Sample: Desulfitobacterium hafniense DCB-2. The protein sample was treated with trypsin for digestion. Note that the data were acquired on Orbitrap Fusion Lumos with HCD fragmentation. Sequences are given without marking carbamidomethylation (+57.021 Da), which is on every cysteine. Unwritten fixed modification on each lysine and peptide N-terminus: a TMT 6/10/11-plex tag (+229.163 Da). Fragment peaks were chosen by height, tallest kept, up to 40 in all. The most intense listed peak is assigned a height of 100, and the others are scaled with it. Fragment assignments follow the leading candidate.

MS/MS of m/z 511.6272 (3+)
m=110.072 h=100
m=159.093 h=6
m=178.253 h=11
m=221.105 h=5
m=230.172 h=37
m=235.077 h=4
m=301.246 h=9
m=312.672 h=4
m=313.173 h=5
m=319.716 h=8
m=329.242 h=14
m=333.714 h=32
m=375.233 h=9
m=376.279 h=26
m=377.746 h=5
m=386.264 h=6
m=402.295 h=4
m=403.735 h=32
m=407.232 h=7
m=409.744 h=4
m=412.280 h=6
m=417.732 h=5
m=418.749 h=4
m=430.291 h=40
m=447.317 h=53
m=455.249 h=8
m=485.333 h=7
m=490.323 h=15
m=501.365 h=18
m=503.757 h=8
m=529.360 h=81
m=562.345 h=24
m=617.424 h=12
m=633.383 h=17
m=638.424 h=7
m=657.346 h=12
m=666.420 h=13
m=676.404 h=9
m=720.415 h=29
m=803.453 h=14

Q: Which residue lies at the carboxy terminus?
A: K = lysine.

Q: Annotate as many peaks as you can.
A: imm H = 110.072 | b3 = 529.360 | y2 = 447.317 | b2 = 430.291 | intact tag = 230.172 | b4²⁺ = 333.714 | y5 = 720.415 | y1 = 376.279 | y3 = 562.345 | a3 = 501.365 | y4 = 633.383 | b1 = 329.242 | y6-CH4SO = 803.453 | b4 = 666.420 | a1 = 301.246 | b5²⁺ = 407.232 | a4 = 638.424 | b2-H2O = 412.280 | internal M[Oxidation]S = 235.077 | a2 = 402.295

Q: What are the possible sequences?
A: VTVHM[Oxidation]SADAK - 0.99